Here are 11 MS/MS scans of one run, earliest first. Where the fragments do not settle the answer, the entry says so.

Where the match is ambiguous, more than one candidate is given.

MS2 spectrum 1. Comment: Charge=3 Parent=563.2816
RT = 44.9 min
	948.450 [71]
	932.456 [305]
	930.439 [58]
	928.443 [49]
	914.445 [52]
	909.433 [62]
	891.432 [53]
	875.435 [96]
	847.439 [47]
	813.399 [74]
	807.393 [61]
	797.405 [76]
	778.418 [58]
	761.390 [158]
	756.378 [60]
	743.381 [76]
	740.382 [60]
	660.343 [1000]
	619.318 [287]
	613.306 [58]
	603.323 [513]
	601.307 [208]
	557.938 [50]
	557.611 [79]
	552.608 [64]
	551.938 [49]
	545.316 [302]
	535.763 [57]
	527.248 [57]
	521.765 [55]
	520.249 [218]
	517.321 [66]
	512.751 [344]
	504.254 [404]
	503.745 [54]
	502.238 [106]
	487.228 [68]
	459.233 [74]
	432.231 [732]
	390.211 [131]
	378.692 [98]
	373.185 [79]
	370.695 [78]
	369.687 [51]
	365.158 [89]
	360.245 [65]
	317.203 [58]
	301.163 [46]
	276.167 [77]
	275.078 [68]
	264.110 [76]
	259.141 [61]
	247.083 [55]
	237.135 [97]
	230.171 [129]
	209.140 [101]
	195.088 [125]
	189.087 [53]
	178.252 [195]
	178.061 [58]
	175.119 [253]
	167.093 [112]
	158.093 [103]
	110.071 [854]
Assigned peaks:
  110.07 imm H
  158.09 y1-NH3+
  175.12 y1+
  230.17 whole tag
  259.14 y2-NH3+
  276.17 y2+
  317.20 b1+
  369.69 y6-H2O++
  373.19 y3-NH3+
  378.69 y6++
  390.21 y3+
  432.23 b2+
  487.23 y4-NH3+
  504.25 y4+
  517.32 a3+
  545.32 b3+
  603.32 y5+
  660.34 b4+
  743.38 b5-H2O+
  756.38 y6+
  761.39 b5+
  813.40 y7+
  847.44 a6+
  875.44 b6+
  909.43 y8-H2O+
  914.45 b7-H2O+
  932.46 b7+
Candidates:
1. (+229.16)-SDIDTNGH(+15.99)VNNTR (prob. 70%)
2. other (prob. 30%)
Observed mass: 1686.823 Da

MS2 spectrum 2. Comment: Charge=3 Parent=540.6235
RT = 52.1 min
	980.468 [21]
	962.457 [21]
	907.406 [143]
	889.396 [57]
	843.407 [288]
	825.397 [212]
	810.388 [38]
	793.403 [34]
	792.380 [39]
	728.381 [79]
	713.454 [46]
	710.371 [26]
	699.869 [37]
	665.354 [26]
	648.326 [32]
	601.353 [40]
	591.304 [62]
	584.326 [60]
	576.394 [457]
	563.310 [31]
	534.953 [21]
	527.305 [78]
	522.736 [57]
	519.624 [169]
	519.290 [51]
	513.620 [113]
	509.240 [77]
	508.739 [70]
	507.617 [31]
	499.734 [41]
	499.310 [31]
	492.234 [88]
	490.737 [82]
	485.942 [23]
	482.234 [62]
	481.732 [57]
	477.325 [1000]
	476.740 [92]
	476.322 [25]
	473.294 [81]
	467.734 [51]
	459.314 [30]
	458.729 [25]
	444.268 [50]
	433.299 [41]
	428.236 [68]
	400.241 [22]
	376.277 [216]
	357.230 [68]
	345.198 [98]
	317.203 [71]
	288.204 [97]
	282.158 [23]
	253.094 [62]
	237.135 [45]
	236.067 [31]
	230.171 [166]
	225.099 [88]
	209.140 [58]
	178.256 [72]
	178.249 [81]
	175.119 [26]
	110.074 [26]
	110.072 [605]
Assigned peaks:
  110.07 imm H
  209.14 int. HV-CO
  225.10 int. DH-CO
  230.17 whole tag
  237.14 int. HV
  253.09 int. DH
  317.20 a1+
  345.20 b1+
  357.23 y4++
  376.28 y1+
  459.31 y2-H2O+
  477.33 y2+
  522.74 b7++
  576.39 y3+
  713.45 y4+
  792.38 b5+
  889.40 b6-H2O+
  907.41 b6+
Candidates:
1. (+229.16)-DM(+31.99)VGQDHVTK(+229.16) (prob. 85%)
2. other (prob. 15%)
Chemical formula: C62[13C]8H116N16[15N]2O23S; Matched intensity: 54%; Observed mass: 1618.849 Da; Stretches of unproven order: M2-Q5

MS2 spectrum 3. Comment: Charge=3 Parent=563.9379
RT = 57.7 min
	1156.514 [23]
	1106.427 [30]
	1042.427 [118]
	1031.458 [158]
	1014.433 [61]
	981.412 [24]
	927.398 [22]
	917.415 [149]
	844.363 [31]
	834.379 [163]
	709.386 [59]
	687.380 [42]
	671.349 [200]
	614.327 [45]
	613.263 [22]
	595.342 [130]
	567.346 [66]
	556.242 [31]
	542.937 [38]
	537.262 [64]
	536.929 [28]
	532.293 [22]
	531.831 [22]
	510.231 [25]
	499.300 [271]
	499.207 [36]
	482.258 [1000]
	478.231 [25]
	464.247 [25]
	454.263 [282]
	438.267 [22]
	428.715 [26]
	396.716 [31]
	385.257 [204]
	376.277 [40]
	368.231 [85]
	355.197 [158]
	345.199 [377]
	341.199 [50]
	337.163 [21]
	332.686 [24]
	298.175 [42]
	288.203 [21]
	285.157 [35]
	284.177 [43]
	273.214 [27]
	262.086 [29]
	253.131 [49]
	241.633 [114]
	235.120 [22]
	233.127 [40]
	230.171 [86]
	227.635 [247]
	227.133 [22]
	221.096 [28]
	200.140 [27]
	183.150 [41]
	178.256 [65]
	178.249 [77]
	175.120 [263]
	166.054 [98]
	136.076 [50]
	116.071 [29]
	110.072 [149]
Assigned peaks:
  110.07 imm H
  175.12 y1+
  230.17 whole tag
  241.63 b2++
  262.09 int. NM(+15.99)
  288.20 y2+
  298.18 b3++
  345.20 b1+
  355.20 b4++
  368.23 y3-NH3+
  385.26 y3+
  428.72 b5++
  454.26 a2+
  464.25 b2-H2O+
  482.26 b2+
  499.30 y4+
  510.23 b6++
  567.35 a3+
  595.34 b3+
  614.33 y5+
  671.35 y6+
  709.39 b4+
  834.38 y7+
  917.42 y8-CH4SO+
  981.41 y8+
  1031.46 y9-CH4SO+
Candidates:
1. (+229.16)-DHINM(+15.99)M(+31.99)GDNPLR (prob. 90%)
Chemical formula: C65[13C]4H113N20[15N]O24S2; Matched intensity: 71%; Observed mass: 1688.792 Da; Stretches of unproven order: none

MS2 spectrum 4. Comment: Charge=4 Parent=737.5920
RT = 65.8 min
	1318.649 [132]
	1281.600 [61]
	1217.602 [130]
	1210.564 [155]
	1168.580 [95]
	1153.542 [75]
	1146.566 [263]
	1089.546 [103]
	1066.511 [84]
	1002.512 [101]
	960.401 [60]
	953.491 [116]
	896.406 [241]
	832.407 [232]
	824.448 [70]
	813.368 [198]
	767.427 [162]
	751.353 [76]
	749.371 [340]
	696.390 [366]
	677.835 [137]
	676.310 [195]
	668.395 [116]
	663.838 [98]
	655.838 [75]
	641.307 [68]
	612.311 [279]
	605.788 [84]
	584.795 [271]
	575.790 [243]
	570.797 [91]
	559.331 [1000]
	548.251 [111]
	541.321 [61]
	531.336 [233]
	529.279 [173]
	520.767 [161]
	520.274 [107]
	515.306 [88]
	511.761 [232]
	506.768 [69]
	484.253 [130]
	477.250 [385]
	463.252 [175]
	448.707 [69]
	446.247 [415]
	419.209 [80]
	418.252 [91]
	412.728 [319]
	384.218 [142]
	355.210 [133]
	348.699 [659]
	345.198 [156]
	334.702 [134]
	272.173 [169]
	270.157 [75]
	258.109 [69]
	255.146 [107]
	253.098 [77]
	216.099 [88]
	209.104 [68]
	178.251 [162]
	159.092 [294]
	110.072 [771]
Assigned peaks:
  110.07 imm H
  159.09 imm W
  209.10 int. HA
  216.10 int. SQ
  255.15 y2-NH3+
  258.11 int. QE
  272.17 y2+
  345.20 b1+
  348.70 b4++
  355.21 y3-CH4SO+
  384.22 b5++
  412.73 b6++
  418.25 a2+
  419.21 y3+
  446.25 b2+
  477.25 b7++
  484.25 y4-CH4SO+
  511.76 b8-H2O++
  520.77 b8++
  531.34 a3+
  541.32 b3-H2O+
  548.25 y4+
  559.33 b3+
  575.79 b9-H2O++
  584.80 b9++
  612.31 y5-CH4SO+
  668.40 a4+
  676.31 y5+
  677.84 b10++
  696.39 b4+
  749.37 y6-CH4SO+
  767.43 b5+
  813.37 y6+
  824.45 b6+
  953.49 b7+
  1168.58 b9+
Candidates:
1. (+229.16)-DTIHAGESQWMTAGSGIM(+31.99)HQEM(+15.99)PR (prob. 90%)
Chemical formula: C119[13C]4H192N35[15N]O42S3; Matched intensity: 72%; Observed mass: 2946.339 Da; Stretches of unproven order: M11-M18, P23-R24

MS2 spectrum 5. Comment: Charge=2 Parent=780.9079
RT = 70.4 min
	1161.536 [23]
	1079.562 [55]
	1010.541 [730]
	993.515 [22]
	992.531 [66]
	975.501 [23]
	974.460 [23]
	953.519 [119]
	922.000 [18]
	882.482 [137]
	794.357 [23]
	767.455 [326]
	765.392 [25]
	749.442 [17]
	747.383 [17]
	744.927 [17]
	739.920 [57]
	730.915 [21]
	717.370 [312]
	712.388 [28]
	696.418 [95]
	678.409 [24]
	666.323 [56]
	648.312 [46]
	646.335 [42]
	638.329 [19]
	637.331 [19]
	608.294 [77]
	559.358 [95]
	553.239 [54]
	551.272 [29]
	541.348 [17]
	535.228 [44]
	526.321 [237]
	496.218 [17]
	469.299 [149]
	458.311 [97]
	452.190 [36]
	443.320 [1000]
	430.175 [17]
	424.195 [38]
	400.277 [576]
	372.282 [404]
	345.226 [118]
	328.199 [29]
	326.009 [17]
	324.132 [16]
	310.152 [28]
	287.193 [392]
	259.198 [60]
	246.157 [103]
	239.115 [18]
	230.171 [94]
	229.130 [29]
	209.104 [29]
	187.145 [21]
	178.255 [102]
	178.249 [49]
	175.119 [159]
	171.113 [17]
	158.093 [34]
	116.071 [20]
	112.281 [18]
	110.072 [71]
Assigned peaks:
  110.07 imm H
  158.09 y1-NH3+
  171.11 int. VA
  175.12 y1+
  209.10 int. AH
  229.13 y2-NH3+
  230.17 whole tag
  239.12 int. HT
  246.16 y2+
  259.20 a1+
  287.19 b1+
  310.15 int. AHT
  324.13 int. DAH
  328.20 y3-NH3+
  345.23 y3+
  372.28 a2+
  400.28 b2+
  458.31 y4+
  541.35 y5-H2O+
  551.27 b3+
  559.36 y5+
  608.29 b4+
  678.41 y6-H2O+
  696.42 y6+
  749.44 y7-H2O+
  767.46 y7+
  794.36 b6+
  882.48 y8+
  953.52 y9+
  992.53 y10-H2O+
  993.52 y10-NH3+
  1010.54 y10+
  1161.54 y11+
Candidates:
1. (+229.16)-GIC(+47.98)GADAHTIVAR (prob. 90%)
Chemical formula: C61[13C]4H110N19[15N]O22S; Matched intensity: 61%; Observed mass: 1559.801 Da; Stretches of unproven order: none

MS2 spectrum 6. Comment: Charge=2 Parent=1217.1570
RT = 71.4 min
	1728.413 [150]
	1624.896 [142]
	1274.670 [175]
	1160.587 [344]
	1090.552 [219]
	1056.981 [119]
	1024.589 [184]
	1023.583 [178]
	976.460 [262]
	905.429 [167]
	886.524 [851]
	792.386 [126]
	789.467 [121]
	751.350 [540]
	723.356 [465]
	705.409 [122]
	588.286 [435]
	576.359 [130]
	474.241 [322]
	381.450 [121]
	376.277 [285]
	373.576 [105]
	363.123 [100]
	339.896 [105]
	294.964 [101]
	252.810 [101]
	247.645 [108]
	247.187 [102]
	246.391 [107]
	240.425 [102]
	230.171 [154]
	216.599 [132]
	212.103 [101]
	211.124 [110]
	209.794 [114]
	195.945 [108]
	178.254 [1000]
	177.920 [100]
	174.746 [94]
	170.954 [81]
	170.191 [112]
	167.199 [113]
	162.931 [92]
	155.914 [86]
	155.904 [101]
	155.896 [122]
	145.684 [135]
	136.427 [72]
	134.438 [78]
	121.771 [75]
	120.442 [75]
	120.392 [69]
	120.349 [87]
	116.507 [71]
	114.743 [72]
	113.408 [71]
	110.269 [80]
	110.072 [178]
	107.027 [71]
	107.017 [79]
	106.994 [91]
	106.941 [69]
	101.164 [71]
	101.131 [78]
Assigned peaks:
  110.07 imm H
  230.17 whole tag
  376.28 y1+
  474.24 b2+
  576.36 y3+
  588.29 b3+
  723.36 a4+
  751.35 b4+
  789.47 y5+
  886.52 y6+
  905.43 b6+
  976.46 b7+
  1023.58 y7+
  1024.59 y7+ M+1
  1160.59 b9+
Candidates:
1. (+229.16)-DQ(+0.98)NYPGAIAIHHPNVAEK(+229.16) (prob. 95%)
Chemical formula: C103[13C]8H171N27[15N]2O32; Matched intensity: 44%; Observed mass: 2432.299 Da; Stretches of unproven order: D1-Q2, P5-G6, I8-A9, I10-H11, N14-V15, A16-E17

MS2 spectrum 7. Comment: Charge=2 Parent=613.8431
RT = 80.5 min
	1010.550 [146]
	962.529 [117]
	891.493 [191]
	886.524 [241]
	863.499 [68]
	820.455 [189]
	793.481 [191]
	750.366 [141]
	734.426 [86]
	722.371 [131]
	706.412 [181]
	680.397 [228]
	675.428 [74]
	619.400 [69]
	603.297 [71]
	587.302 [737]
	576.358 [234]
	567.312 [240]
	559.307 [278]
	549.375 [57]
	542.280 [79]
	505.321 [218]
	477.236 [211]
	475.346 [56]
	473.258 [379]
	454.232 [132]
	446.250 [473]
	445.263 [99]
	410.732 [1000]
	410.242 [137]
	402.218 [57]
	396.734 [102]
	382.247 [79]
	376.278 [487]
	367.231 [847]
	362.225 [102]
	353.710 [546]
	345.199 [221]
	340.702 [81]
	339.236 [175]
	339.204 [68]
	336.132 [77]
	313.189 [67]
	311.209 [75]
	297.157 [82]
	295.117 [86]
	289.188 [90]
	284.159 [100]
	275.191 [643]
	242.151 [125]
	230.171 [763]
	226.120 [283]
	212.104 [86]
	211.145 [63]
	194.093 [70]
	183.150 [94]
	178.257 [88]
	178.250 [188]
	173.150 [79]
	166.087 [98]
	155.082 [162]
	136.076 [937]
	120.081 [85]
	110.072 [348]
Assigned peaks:
  110.07 imm H
  120.08 imm F
  166.09 y1+
  230.17 whole tag
  242.15 int. AAV
  339.24 a1+
  353.71 b4++
  367.23 b1+
  402.22 b5-NH3++
  410.73 b5++
  446.25 b6++
  454.23 int. PLEN
  473.26 b7-NH3++
  549.38 a3+
  706.41 b4+
  820.46 b5+
  863.50 a6+
  891.49 b6+
  962.53 b7+
Candidates:
1. (+229.16)-HPLENAAVF (prob. 98%)
Chemical formula: C54[13C]4H88N13[15N]O15; Matched intensity: 42%; Observed mass: 1225.672 Da; Specificity: one end was not made by the enzyme; Stretches of unproven order: P2-E4

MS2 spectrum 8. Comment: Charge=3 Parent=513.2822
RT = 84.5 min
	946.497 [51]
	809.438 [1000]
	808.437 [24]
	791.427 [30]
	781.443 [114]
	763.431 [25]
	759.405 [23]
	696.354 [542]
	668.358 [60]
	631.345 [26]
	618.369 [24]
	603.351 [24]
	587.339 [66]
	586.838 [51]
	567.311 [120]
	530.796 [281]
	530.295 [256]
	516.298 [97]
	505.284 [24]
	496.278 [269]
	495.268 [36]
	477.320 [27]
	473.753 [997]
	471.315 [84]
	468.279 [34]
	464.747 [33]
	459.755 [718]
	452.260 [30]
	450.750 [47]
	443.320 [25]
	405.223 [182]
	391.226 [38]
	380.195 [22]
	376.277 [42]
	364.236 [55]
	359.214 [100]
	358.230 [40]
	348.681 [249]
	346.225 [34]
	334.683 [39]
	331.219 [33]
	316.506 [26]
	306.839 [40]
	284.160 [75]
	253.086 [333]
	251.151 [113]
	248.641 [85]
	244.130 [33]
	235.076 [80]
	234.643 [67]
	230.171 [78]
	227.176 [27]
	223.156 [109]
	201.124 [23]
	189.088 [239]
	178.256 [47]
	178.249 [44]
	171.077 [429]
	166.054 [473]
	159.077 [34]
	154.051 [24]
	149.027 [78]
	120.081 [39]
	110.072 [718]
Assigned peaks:
  110.07 imm H
  166.05 y1+
  189.09 y2-CH4SO+
  201.12 int. LS
  223.16 int. LH-CO
  227.18 int. LL
  230.17 whole tag
  235.08 y2-H2O+
  248.64 b2++
  251.15 int. LH
  253.09 y2+
  284.16 b3++
  331.22 a1+
  348.68 b4++
  359.21 b1+
  364.24 int. LHL
  380.20 int. ELH
  405.22 b5++
  464.75 b6-H2O++
  468.28 a2+
  473.75 b6++
  477.32 int. LHLL
  496.28 b2+
  530.30 b7++
  530.80 b7++ M+1
  567.31 b3+
  586.84 b8++
  587.34 b8++ M+1
  668.36 a4+
  696.35 b4+
  781.44 a5+
  791.43 b5-H2O+
  809.44 b5+
  946.50 b6+
Candidates:
1. (+229.16)-EHAELHLLLSM(+15.99) (prob. 99%)
Chemical formula: C65[13C]4H113N16[15N]O20S; Matched intensity: 75%; Observed mass: 1536.825 Da; Specificity: one end was not made by the enzyme; Stretches of unproven order: none

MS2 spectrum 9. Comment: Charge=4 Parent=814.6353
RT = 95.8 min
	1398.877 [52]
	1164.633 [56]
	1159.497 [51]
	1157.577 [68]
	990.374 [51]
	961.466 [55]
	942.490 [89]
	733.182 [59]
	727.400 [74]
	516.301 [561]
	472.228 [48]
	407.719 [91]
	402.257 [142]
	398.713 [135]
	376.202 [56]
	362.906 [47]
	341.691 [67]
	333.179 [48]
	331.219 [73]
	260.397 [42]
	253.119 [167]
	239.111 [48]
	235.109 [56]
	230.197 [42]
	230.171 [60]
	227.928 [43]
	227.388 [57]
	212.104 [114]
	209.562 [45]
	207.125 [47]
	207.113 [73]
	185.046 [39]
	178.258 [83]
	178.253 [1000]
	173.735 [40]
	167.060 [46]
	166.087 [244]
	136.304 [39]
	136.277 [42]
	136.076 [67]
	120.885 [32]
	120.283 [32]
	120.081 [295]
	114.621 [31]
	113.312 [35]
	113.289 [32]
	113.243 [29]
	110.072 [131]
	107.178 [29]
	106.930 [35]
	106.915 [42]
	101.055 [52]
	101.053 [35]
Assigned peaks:
  110.07 imm H
  120.08 imm F
  136.08 imm Y
  166.09 y1+
  230.17 whole tag
  235.11 y2-H2O+
  253.12 y2+
  331.22 b1+
  402.26 b2+
  516.30 b3+
  727.40 b5+
  942.49 b8+
  1157.58 b10+
Candidates:
1. (+229.16)-TANPNSAGSQFFLM(+15.99)HADSPHLDGQYASF (prob. 60%)
2. (+229.16)-TANPNSAGSQFFLMH(+15.99)ADSPHLDGQYASF (prob. 10%)
3. (+229.16)-TANPNSAGSQFFLMHADSPH(+15.99)LDGQYASF (prob. 10%)
4. (+229.16)-TANPNSAGSQFFLMHADSP(+15.99)HLDGQYASF (prob. 5%)
The site of the modification is ambiguous.
Observed mass: 3254.512 Da

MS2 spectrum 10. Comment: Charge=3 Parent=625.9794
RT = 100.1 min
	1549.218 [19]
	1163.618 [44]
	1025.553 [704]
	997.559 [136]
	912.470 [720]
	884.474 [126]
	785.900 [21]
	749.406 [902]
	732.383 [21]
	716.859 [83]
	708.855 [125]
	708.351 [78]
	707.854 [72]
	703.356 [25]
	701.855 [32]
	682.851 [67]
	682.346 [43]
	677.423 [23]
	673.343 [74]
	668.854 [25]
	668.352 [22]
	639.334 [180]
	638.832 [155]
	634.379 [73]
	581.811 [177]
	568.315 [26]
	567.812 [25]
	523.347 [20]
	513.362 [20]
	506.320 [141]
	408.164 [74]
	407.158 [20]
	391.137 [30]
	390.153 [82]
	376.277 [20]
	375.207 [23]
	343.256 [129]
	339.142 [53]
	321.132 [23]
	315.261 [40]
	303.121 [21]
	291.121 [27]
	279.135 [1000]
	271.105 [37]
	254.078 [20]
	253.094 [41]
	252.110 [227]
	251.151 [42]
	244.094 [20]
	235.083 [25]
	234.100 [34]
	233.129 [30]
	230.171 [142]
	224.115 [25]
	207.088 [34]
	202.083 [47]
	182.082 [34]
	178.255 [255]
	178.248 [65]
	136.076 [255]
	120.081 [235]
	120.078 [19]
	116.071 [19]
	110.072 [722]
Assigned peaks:
  110.07 imm H
  120.08 imm F
  136.08 imm Y
  182.08 y1+
  202.08 int. NS
  224.12 int. HN-CO
  230.17 whole tag
  244.09 int. QD
  251.15 int. IH
  252.11 int. HN
  279.14 y2+
  315.26 a1+
  321.13 int. HNS-H2O
  339.14 int. HNS
  343.26 b1+
  407.16 int. YQD
  506.32 b2+
  581.81 b7++
  634.38 b3+
  638.83 b8++
  639.33 b8++ M+1
  673.34 b9-H2O++
  682.35 b9++
  682.85 b9++ M+1
  716.86 b10-H2O++
  732.38 b4-NH3+
  749.41 b4+
  884.47 a5+
  912.47 b5+
  997.56 a6+
  1025.55 b6+
Candidates:
1. (+229.16)-LYQDYIHNSSFPY (prob. 99%)
Chemical formula: C86[13C]4H123N18[15N]O25; Matched intensity: 82%; Observed mass: 1874.916 Da; Specificity: one end was not made by the enzyme; Stretches of unproven order: S10-F11

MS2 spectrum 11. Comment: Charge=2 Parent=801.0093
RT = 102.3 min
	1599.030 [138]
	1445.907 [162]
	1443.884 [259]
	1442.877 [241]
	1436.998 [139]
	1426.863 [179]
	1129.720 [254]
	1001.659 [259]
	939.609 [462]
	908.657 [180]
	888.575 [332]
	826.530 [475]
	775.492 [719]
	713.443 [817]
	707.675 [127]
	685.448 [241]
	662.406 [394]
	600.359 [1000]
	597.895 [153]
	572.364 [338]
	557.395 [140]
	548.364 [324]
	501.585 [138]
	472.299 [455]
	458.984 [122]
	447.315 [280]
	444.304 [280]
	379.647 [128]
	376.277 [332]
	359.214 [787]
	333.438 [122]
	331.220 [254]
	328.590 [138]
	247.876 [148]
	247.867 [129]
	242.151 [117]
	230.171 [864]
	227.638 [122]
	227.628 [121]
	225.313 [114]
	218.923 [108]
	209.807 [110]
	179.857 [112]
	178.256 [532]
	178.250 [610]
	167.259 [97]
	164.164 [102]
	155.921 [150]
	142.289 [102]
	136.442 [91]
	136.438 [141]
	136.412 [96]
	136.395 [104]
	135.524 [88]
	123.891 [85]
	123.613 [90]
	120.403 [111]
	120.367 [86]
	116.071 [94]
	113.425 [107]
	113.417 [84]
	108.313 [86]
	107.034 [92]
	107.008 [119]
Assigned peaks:
  230.17 whole tag
  242.15 int. IQ
  331.22 a1+
  359.21 b1+
  376.28 y1+
  444.30 a2+
  447.32 y2+
  472.30 b2+
  548.36 y3+
  572.36 a3+
  600.36 b3+
  662.41 y4+
  685.45 a4+
  713.44 b4+
  775.49 y5+
  826.53 b5+
  888.58 y6+
  939.61 b6+
  1001.66 y7+
  1129.72 y8+
Candidates:
1. (+229.16)-EIQLILNTAK(+229.16) (prob. 99%)
Chemical formula: C67[13C]8H131N15[15N]2O20; Matched intensity: 58%; Observed mass: 1600.004 Da; Stretches of unproven order: none

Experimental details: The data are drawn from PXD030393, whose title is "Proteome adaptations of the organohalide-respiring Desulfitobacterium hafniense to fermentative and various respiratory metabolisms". Species: Desulfitobacterium hafniense DCB-2. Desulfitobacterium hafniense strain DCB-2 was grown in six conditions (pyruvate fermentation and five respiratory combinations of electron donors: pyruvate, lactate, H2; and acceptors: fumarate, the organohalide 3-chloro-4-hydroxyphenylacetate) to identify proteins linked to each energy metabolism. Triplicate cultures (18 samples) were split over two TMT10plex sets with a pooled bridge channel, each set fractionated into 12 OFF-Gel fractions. Sample conditions: strain: DCB-2; material: cells; extract: OFF-Gel peptide fraction; fraction: 04. The peptides result from digestion with trypsin. Fragmentation by HCD; spectra measured on Orbitrap Fusion Lumos.